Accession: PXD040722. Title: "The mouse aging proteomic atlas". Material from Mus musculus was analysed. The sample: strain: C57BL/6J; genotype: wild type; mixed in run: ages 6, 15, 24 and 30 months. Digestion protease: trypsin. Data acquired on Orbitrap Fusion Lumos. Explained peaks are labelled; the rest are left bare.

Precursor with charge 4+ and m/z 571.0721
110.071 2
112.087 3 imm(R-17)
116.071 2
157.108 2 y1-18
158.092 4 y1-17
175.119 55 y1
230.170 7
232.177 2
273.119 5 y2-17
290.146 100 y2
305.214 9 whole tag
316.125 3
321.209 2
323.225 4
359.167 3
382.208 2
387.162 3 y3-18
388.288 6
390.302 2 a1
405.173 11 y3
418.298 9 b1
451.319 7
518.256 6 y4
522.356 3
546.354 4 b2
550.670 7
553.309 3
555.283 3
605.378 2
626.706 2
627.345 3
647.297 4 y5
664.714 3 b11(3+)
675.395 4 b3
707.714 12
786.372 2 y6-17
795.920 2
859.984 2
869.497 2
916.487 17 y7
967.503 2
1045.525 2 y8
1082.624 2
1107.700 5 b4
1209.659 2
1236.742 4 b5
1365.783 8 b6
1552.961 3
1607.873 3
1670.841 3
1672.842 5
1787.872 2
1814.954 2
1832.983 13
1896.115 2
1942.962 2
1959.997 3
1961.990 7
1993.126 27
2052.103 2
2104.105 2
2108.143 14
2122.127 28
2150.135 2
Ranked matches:
* (tmtpro)-LQEK(tmtpro)EELRELN(deam)DR (near certain, 99%)
Formula: C85[13C]14H167N23[15N]4O33 | Calculated mass: 2280.2571 Da | Precursor mass error: +1.0 ppm | Backbone bonds with an ion: 11 of 12 | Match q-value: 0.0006